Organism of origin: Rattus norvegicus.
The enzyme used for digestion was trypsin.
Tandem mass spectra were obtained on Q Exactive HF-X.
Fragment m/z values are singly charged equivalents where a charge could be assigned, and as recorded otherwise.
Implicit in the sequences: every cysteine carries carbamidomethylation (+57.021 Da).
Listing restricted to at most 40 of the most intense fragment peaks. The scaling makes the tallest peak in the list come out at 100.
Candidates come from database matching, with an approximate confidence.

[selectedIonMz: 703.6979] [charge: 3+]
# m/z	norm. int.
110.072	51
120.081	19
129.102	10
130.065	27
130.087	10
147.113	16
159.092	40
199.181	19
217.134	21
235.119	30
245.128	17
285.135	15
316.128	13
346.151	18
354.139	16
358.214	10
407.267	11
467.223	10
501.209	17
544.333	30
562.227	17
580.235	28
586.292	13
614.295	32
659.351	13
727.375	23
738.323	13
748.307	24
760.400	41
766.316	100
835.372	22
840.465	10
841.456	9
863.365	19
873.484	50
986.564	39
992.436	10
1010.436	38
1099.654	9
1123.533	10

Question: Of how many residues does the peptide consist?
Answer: Its length is 17 residues.

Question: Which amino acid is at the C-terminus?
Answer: Lysine [K].

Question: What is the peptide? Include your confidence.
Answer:
1. HPESEWPFLIITDHFLK - confident

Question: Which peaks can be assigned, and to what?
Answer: 110.07 = H immonium; 120.08 = F immonium; 129.10 = y1-H2O; 130.09 = y1-NH3; 147.11 = y1; 159.09 = W immonium; 217.13 = int. PF-CO; 235.12 = b2; 245.13 = int. PF; 285.14 = int. HF; 316.13 = int. EW; 346.15 = b3-H2O; 354.14 = int. TDH; 358.21 = int. PFL; 407.27 = y3; 467.22 = int. ITDH; 501.21 = int. TDHF; 562.23 = b5-H2O; 580.24 = b5; 659.35 = y5; 738.32 = a6; 748.31 = b6-H2O; 760.40 = y6; 766.32 = b6; 835.37 = a7; 863.37 = b7; 873.48 = y7; 986.56 = y8; 992.44 = b8-H2O; 1010.44 = b8; 1099.65 = y9; 1123.53 = b9

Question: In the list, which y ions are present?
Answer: y1, y3, y5, y6, y7, y8 and y9.

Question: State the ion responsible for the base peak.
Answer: m/z 766.316 is due to b6, that is, the first 6 residues (HPESEW), charge 1+.